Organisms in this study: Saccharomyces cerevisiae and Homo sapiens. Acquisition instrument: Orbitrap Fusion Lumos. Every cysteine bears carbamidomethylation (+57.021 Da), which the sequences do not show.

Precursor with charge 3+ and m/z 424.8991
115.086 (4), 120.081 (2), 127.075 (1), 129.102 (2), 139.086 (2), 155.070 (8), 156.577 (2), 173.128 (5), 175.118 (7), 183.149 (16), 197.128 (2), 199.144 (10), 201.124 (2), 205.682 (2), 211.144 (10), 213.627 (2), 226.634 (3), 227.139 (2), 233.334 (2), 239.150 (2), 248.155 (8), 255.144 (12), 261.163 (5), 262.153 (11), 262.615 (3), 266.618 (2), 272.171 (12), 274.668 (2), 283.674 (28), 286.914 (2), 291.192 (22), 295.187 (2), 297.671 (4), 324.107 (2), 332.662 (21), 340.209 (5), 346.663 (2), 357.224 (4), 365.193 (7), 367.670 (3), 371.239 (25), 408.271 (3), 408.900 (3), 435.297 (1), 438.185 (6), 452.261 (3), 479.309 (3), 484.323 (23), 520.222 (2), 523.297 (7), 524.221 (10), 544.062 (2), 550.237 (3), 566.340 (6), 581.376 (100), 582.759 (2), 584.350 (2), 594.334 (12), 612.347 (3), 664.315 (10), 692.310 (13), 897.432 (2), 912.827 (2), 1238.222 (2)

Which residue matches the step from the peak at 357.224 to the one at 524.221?
A difference of 166.997 is observed; it matches serine (S) with phosphorylation, residue mass 166.998.

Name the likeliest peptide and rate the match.
SLRS[Phospho]PAPIVPR (very strong)

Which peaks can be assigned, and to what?
y1 at 175.12, y2 at 272.17, y3 at 371.24, y4 at 484.32, y5 at 581.38, y5++ at 291.19, b2 at 201.12, b3 at 357.22, b4 at 524.22, b4++ at 262.62, b6 at 692.31, b6++ at 346.66, y2-NH3 at 255.14, b4-H3PO4++ at 213.63, b5-H3PO4 at 523.30, b5-H3PO4++ at 262.15, b6-H3PO4 at 594.33, b6-H3PO4++ at 297.67, a2 at 173.13, a6 at 664.32, internal PI-CO at 183.15, internal VP at 197.13, internal PI at 211.14, internal RS[Phospho] at 324.11